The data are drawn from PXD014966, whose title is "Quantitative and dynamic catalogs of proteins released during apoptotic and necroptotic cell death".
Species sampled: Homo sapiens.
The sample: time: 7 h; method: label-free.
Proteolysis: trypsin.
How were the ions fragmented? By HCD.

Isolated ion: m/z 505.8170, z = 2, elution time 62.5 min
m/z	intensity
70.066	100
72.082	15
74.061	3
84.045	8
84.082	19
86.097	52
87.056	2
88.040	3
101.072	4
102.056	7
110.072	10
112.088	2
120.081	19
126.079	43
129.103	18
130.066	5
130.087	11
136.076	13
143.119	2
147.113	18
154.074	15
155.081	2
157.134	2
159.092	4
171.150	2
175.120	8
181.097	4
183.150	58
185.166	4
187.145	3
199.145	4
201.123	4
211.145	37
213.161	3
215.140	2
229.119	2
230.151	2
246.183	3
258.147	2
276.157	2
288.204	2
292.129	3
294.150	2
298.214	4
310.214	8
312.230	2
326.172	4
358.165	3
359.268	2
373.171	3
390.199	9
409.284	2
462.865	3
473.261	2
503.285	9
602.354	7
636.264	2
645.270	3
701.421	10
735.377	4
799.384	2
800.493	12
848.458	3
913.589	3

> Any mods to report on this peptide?
No.

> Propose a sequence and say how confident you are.
PLVVVINEK
Chance of being right: 99%
Next best: none

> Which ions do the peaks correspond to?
{"70.066": "imm P", "183.150": "a2", "86.097": "imm L/I", "211.145": "b2", "84.082": "imm K-NH3", "129.103": "y1-H2O", "147.113": "y1", "72.082": "imm V", "800.493": "y7", "130.087": "y1-NH3", "701.421": "y6", "390.199": "y3", "503.285": "y4", "310.214": "b3", "84.045": "imm E-H2O", "102.056": "imm E", "602.354": "y5", "199.145": "VV internal", "298.214": "VVV internal", "185.166": "LV-CO internal", "373.171": "y3-NH3", "213.161": "LV internal", "276.157": "y2", "312.230": "LVV internal", "87.056": "imm N", "409.284": "b4", "171.150": "VV-CO internal", "258.147": "y2-H2O"}

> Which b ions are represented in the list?
b2, b3 and b4.

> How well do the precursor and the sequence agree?
Error in ppm: +2.2 (calculated m/z 505.8159).